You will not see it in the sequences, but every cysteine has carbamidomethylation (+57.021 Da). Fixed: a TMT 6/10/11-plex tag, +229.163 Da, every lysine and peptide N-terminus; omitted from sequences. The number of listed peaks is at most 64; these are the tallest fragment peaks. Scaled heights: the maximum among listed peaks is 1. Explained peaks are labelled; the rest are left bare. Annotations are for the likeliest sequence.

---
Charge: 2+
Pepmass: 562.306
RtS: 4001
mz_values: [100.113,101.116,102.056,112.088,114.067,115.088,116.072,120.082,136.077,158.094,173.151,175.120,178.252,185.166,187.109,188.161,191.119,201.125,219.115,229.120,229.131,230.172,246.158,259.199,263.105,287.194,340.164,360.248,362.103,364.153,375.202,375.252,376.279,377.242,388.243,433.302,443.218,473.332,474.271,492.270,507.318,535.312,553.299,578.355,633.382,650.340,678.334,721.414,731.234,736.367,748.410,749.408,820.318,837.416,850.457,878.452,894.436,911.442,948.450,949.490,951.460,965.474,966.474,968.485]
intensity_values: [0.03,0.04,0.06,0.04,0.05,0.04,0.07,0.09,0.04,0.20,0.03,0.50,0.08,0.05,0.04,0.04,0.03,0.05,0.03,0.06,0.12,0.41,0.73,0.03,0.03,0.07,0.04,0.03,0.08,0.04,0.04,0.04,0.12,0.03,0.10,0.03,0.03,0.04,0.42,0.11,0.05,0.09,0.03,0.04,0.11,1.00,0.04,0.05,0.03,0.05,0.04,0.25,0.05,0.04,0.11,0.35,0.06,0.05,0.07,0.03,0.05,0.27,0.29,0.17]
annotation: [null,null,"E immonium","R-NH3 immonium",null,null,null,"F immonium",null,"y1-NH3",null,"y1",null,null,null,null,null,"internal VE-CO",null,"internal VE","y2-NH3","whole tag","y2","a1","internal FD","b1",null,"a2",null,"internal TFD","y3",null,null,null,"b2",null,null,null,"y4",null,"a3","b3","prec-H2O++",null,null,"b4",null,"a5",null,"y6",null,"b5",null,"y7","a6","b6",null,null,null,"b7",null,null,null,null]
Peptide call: GTFDVEAR
ID confidence: 99%
Other candidates: none close
Chemical formula: C46[13C]4H79N12[15N]O16; Theoretical neutral mass: 1122.5872 Da; Share of listed intensity explained: 68%; Bonds covered: 7 of 7; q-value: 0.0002; Taxon: Desulfitobacterium hafniense; Order not shown by the fragments: none

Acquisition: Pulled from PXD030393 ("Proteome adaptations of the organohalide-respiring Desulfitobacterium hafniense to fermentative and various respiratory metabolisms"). This sample is of Desulfitobacterium hafniense DCB-2 origin. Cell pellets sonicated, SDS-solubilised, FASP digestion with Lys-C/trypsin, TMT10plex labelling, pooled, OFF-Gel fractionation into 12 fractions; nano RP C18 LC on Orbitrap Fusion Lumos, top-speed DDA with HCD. Digestion was done with trypsin. For these measurements the instrument was Orbitrap Fusion Lumos and fragmentation was done by HCD.